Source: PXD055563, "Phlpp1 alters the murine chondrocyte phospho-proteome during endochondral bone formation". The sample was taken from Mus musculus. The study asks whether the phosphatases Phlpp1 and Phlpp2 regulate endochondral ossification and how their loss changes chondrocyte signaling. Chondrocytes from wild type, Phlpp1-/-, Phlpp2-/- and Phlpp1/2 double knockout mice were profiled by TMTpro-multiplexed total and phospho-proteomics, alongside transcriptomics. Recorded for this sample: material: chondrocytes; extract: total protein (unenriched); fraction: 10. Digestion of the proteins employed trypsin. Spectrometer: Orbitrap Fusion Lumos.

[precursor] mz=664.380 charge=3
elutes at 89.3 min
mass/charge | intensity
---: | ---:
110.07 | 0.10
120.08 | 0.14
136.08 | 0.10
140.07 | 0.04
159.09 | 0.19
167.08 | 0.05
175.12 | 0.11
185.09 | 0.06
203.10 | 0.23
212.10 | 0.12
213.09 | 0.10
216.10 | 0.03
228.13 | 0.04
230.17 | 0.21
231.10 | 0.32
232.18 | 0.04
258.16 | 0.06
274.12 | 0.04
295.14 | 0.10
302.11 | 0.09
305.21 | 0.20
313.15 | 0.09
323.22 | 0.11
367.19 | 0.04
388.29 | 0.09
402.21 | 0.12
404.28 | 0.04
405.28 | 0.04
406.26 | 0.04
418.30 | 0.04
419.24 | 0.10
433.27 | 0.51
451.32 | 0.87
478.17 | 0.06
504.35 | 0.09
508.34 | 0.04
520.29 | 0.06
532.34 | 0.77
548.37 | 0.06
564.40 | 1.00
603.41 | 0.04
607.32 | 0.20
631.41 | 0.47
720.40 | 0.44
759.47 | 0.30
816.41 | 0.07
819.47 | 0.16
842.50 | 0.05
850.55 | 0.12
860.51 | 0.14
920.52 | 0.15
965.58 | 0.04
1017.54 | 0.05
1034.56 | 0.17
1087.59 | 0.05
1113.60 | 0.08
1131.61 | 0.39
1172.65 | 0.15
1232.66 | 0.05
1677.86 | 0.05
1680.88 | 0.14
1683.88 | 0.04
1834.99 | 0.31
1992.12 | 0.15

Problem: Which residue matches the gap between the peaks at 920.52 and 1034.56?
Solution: Spacing 114.04 -> asparagine (N), residue mass 114.04.

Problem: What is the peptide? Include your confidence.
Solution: [TMTpro]-QVVQTPNTVLSTPFR (prob. 99%)

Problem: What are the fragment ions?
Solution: [(120.08, "immonium F"), (175.12, "y1"), (212.10, "PN internal"), (216.10, "NT internal"), (228.13, "VQ internal"), (295.14, "TPN-18 internal"), (305.21, "cleaved tag"), (313.15, "TPN internal"), (402.21, "y3-17"), (405.28, "a1"), (419.24, "y3"), (433.27, "b1"), (504.35, "a2"), (520.29, "y4"), (532.34, "b2"), (603.41, "a3"), (607.32, "y5"), (631.41, "b3"), (720.40, "y6"), (759.47, "b4"), (819.47, "y7"), (842.50, "b5-18"), (860.51, "b5"), (920.52, "y8"), (1017.54, "y9-17"), (1034.56, "y9"), (1113.60, "y10-18"), (1131.61, "y10"), (1172.65, "b8"), (1232.66, "y11")]